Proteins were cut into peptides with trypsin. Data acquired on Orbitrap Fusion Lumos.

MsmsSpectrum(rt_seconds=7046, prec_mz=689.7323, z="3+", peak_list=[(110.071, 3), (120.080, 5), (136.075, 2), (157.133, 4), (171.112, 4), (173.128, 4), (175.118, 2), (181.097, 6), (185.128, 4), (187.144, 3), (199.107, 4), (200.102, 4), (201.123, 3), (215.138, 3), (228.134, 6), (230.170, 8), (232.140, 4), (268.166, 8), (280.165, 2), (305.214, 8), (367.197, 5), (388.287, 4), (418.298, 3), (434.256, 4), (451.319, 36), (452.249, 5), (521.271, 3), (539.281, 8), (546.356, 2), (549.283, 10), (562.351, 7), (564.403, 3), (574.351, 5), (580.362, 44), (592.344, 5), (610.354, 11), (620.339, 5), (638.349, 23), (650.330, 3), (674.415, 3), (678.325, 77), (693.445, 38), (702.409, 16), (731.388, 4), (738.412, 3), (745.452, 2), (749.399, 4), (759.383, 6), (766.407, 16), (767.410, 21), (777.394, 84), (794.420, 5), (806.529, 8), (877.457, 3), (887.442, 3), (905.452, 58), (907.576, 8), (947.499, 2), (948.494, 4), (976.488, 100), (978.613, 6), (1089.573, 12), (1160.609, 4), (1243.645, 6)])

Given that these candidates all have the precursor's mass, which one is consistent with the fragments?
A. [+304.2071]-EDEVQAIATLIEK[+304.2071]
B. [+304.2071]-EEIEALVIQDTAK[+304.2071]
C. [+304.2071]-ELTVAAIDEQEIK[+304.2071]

A; [+304.2071]-EDEVQAIATLIEK[+304.2071]. Ion types: b and y; matched: 15 for A, 2 for B and 4 for C.

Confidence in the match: 99%
Explained peaks: 451.319 is y1 | 580.362 is y2 | 693.445 is y3 | 806.529 is y4 | 907.576 is y5 | 978.613 is y6 | 546.356 is y7(2+) | 434.256 is b1 | 549.283 is b2 | 678.325 is b3 | 777.394 is b4 | 905.452 is b5 | 976.488 is b6 | 1089.573 is b7 | 1160.609 is b8 | 562.351 is y2-H2O | 759.383 is b4-H2O | 887.442 is b5-H2O | 1243.645 is b9-H2O | 650.330 is a3 | 749.399 is a4 | 877.457 is a5 | 948.494 is a6 | 157.133 is AI-CO internal | 185.128 is AI internal | 187.144 is TL-CO internal | 200.102 is QA internal | 215.138 is TL internal | 228.134 is VQ internal | 305.214 is cleaved tag